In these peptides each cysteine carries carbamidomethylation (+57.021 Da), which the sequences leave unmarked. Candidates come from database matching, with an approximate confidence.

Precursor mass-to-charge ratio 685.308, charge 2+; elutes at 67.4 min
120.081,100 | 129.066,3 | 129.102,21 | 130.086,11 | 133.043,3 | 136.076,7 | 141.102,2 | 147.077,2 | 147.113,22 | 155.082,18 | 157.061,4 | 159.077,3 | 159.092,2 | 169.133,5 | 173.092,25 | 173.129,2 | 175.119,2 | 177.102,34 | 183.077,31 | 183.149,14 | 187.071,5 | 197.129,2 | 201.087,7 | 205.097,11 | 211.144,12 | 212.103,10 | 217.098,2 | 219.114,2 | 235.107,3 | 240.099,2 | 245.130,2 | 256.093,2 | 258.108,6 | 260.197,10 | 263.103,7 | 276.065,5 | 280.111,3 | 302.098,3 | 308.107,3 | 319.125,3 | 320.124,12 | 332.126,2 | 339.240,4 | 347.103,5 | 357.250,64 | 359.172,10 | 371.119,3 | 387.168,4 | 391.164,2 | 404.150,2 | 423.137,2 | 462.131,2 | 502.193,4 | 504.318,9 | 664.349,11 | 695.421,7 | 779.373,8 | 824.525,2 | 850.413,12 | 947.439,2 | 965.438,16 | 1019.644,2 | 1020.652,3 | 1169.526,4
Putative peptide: EAGFDADCFPLK, probability 99%
Modifications: only the fixed ones
Elemental formula: C61H88N14O20S
Monoisotopic mass: 1368.6020 Da
Matched intensity: 83%
Bond coverage: 10 of 11
Residues the ladder does not order: E1-A2
Matched peaks:
120.081 imm. F
129.066 int AG
129.102 y1-H2O
130.086 y1-NH3
133.043 imm. C(cam)
147.113 y1
159.077 int DA-CO
173.092 a2
177.102 int GF-CO
183.077 b2-H2O
183.149 int PL-CO
187.071 int DA
201.087 b2
205.097 int GF
211.144 int PL
235.107 int FD-CO
240.099 b3-H2O
245.130 int FP
258.108 b3
260.197 y2
263.103 int FD
276.065 int DC
280.111 int CF-CO
302.098 int DAD
308.107 int CF
320.124 int GFD
339.240 y3-H2O
347.103 int ADC
357.250 y3
387.168 b4-H2O
391.164 int AGFD
462.131 int DADC
502.193 b5-H2O
504.318 y4
664.349 y5
779.373 y6
850.413 y7
965.438 y8
1169.526 y10

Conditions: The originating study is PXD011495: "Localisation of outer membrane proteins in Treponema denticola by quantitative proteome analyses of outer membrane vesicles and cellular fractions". The sample is from Treponema denticola ATCC 35405. Conditions of this sample: strain: ATCC 35405. Cleaved with trypsin. The mass spectrometer used for acquisition was Q Exactive.